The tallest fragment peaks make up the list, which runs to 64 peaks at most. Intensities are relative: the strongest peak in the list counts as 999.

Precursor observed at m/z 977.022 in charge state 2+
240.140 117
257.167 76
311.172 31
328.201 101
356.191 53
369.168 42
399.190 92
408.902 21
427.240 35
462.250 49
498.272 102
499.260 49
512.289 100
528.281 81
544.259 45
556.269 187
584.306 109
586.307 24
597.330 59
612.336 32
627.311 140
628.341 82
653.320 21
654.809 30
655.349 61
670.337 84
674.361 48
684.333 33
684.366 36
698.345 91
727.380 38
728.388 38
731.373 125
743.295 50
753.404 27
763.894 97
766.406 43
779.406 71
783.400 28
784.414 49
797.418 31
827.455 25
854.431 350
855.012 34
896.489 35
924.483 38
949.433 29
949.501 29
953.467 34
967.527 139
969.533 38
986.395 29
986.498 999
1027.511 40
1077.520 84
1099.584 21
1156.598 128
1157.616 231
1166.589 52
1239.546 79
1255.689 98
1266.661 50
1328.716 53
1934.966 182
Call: AAAAAAAEAVGLPGTGAAAGASAR 90%
Molecular formula: C81H137N27O29
Share of listed intensity explained: 50%
Backbone bonds with an ion: 10 of 23
Source protein: Aminopeptidase P N-terminal domain-containing protein (CHLRE_01g046150v5, A0A2K3E7R5)
Organism: Chlamydomonas reinhardtii
Neutral mass: 1952.029 Da
Order not shown by the fragments: P13-T15, A17-R24
Fragment matches: 674.361 y8, 731.373 y9, 986.498 y12, 1099.584 y13, 1156.598 y14, 1255.689 y15, 628.341 y15²⁺, 728.388 y17²⁺, 763.894 y18²⁺, 356.191 b5, 498.272 b7, 627.311 b8, 698.345 b9, 797.418 b10, 854.431 b11, 967.527 b12, 655.349 y16-NH3²⁺, 779.406 b10-H2O, 949.501 b12-H2O

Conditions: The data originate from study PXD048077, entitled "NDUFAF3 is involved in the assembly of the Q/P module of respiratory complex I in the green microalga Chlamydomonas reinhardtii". The sample was prepared from Chlamydomonas reinhardtii. Digest: trypsin. The measurements were made on Q Exactive.